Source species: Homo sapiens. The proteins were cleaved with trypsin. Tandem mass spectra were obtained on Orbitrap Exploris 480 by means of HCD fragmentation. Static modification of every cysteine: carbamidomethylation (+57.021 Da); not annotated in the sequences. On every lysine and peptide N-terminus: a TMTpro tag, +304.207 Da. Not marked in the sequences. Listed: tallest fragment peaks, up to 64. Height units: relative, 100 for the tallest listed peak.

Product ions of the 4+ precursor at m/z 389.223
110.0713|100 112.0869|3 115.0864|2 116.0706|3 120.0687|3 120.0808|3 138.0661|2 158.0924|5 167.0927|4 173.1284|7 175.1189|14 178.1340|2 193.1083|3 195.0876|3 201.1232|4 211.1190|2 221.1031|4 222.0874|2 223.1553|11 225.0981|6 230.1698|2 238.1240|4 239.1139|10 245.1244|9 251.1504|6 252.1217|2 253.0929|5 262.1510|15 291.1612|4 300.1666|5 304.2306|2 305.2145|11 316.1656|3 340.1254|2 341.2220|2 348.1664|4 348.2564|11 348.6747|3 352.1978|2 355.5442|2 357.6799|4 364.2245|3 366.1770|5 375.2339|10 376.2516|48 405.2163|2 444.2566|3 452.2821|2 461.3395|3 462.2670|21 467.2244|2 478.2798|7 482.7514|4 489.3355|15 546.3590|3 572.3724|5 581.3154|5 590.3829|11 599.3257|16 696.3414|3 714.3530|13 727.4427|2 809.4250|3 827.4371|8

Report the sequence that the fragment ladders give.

Precursor (4+) at m/z 389.223: neutral mass 1552.863 Da.

y series from the C-terminal end, starting value H2O + H+ (19.018):
y1 175.1189: +156.1011 = R
y2 262.1510: +87.0321 = S
y3 375.2339: +113.0829 = L/I
y4 462.2670: +87.0331 = S
y5 599.3257: +137.0587 = H
y6 714.3530: +115.0273 = D
y7 827.4371: +113.0841 = L/I
The last y ion falls 726.43 short of MH+, which corresponds to an open gap

The b ions, taken from the N-terminus, build up from a proton (1.007):
b1 376.2516: +375.2443 = A with the terminal +304.21
b2 489.3355: +113.0839 = L/I
b3 590.3829: +101.0474 = T
b4 727.4427: +137.0598 = H

Peptide: ALTHIDHSLSR | calculated mass: 1552.865 Da. Telling L from I takes more than these masses.

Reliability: 99%
Peak annotations: imm H = 110.0713 | b1 = 376.2516 | y4 = 462.2670 | y5 = 599.3257 | y2 = 262.1510 | b2 = 489.3355 | y1 = 175.1189 | y6 = 714.3530 | a1 = 348.2564 | cleaved tag = 305.2145 | internal HI-CO = 223.1553 | b3 = 590.3829 | y3 = 375.2339 | internal TH = 239.1139 | y2-NH3 = 245.1244 | y7 = 827.4371 | internal SL-CO = 173.1284 | b6++ = 478.2798 | internal HS = 225.0981 | internal HI = 251.1504 | y1-NH3 = 158.0924 | b3-H2O = 572.3724 | internal HID = 366.1770 | internal DH = 253.0929 | y5++ = 300.1666 | y5-H2O = 581.3154 | y8++ = 482.7514 | y5-H2O++ = 291.1612 | internal TH-H2O = 221.1031 | y6++ = 357.6799 | internal SL = 201.1232 | y6-H2O++ = 348.6747 | y4-H2O = 444.2566 | b4++ = 364.2245 | imm R-NH3 = 112.0869 | a2 = 461.3395 | y6-H2O = 696.3414 | y7-H2O = 809.4250 | b4 = 727.4427 | internal LTH = 352.1978 | internal TH-CO = 211.1190 | y7-H2O++ = 405.2163 | internal THID = 467.2244 | internal DHS = 340.1254